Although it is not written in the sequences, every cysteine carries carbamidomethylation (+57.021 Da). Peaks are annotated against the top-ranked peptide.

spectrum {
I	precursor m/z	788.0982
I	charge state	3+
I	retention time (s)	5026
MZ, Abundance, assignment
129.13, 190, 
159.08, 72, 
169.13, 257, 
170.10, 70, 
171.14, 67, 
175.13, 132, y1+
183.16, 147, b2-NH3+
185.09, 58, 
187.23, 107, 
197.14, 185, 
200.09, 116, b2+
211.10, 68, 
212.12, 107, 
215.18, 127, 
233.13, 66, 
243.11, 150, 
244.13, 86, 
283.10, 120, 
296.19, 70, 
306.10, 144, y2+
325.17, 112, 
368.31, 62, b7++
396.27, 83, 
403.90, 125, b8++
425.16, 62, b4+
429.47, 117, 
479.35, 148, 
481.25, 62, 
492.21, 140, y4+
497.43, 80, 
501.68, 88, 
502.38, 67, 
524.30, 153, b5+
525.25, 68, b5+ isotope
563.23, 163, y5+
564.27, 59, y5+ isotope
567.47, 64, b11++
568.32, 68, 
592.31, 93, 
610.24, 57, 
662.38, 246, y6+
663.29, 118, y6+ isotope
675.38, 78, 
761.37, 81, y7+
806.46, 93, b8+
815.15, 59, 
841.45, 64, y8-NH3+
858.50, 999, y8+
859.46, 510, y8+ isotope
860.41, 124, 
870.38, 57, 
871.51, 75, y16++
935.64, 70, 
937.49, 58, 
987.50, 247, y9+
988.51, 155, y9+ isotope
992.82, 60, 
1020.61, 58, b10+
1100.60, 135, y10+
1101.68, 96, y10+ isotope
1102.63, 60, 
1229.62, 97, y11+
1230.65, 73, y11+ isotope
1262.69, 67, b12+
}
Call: AQKPVPNALTLELEPVVAGEMR [almost certain, 99%]
Mods: none
Elemental formula: C104H176N28O32S
Calculated mass: 2361.2726 Da
Bonds covered: 17 of 21
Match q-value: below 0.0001
Protein: Acyl-acyl-carrier protein desaturase DesA2 (desA2, I7GF12)
Protein positions: 2-23
Taxon: Mycolicibacterium smegmatis
Stretches of unproven order: A1-Q2, K3-P4, L9-T10, G19-E20

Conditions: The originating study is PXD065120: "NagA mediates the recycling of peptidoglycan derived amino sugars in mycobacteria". The sample was taken from Mycolicibacterium smegmatis. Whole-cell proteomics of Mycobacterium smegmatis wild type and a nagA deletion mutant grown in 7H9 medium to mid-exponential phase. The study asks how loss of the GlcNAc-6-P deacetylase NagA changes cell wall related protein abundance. Conditions of this sample: material: whole cells; medium: Middlebrook 7H9; time: mid-exponential phase (OD600 0.8); genotype: nagA deletion mutant. The protein sample was treated with trypsin for digestion. Spectra from Orbitrap Fusion. Low-resolution MS/MS; allow 0.5 m/z on fragment masses.